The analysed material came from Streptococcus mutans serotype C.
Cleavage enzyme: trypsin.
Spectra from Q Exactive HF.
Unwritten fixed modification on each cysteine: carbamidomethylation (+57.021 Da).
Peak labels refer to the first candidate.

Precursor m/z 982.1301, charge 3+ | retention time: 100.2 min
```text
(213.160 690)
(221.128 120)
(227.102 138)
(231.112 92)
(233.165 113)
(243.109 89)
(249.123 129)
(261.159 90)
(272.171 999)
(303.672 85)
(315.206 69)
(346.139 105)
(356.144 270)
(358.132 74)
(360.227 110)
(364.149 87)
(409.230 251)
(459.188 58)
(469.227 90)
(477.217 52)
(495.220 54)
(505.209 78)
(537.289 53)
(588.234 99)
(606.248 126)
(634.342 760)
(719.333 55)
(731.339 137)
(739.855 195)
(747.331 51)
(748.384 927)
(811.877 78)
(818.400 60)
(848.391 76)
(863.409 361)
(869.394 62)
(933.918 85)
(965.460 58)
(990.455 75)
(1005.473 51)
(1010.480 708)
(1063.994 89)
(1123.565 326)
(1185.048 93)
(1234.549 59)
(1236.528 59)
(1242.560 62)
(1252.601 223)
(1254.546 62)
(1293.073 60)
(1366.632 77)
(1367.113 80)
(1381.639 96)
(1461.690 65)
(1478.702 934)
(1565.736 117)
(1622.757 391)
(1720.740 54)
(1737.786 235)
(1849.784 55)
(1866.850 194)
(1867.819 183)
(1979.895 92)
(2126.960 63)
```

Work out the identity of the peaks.
y2 272.171; y12 1478.702; y6 748.384; y5 634.342; y8 1010.480; b2 213.160; y14 1622.757; y7 863.409; y9 1123.565; int. PEE 356.144; y3 409.230; y15 1737.786; y10 1252.601; y12(2+) 739.855; y16 1866.850; int. PE 227.102; y12-NH3(2+) 731.339; int. FT 249.123; int. FT-CO 221.128; y13 1565.736; int. IF-CO 233.165; b3 360.227; int. FTD-H2O 346.139; y11 1381.639; y21(2+) 1185.048; int. FT-H2O 231.112; y17 1979.895; int. IF 261.159; int. PEEI 469.227; y18(2+) 1063.994; int. GGQ 243.109; int. FTD 364.149; y16(2+) 933.918; y14(2+) 811.877; y24(2+) 1366.632; y17(2+) 990.455; y12-NH3 1461.690; y18 2126.960; y22(2+) 1242.560; y15(2+) 869.394; b8 818.400; y23(2+) 1293.073; b9 965.460; y16-NH3 1849.784; y15-NH3 1720.740; y4 537.289; int. NPQH 477.217

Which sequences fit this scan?
VIFTDGGQFLEDGSPEEIFDNPQHPR [high]

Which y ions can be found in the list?
y2, y3, y4, y5, y6, y7, y8, y9, y10, y11, y12, y13, y14, y15, y16, y17, y18, y21, y22, y23 and y24.